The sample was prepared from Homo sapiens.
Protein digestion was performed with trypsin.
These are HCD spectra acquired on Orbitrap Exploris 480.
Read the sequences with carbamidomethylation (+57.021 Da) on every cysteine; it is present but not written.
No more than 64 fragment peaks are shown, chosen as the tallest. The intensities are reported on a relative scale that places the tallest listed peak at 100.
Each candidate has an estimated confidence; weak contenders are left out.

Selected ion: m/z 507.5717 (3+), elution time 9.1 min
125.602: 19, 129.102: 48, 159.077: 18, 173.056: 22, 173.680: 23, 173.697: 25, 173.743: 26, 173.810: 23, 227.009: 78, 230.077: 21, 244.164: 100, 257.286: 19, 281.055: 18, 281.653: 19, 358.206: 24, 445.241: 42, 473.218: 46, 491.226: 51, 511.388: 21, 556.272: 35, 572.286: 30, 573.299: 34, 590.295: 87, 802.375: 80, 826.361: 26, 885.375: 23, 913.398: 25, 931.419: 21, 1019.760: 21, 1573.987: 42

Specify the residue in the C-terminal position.
That is lysine (K).

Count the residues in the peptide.
Its length is 15 residues.

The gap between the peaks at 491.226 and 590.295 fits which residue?
Peak-to-peak difference 99.069; matches valine (V), residue mass 99.068.

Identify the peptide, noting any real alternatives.
KGM(+15.99)GTVEGGDQSNPK (confidence 99%)

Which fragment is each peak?
129.102 = y1-H2O, 159.077 = int GT, 173.056 = int GD, 230.077 = int GGD, 244.164 = y2, 358.206 = y3, 445.241 = y4, 473.218 = b5-H2O, 491.226 = b5, 556.272 = y5-NH3, 572.286 = b6-H2O, 573.299 = y5, 590.295 = b6, 802.375 = y8, 913.398 = y9-H2O, 931.419 = y9

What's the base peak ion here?
m/z 244.164 is labelled y2, which refers to the last 2 residues (PK), charge 1+.

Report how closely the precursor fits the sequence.
The calculated m/z comes out at 507.5718, for an error of -0.3 ppm.

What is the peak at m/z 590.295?
Ion: b6. m/z: 590.295. Corresponds to the first 6 residues (KGMGTV), charge 1+.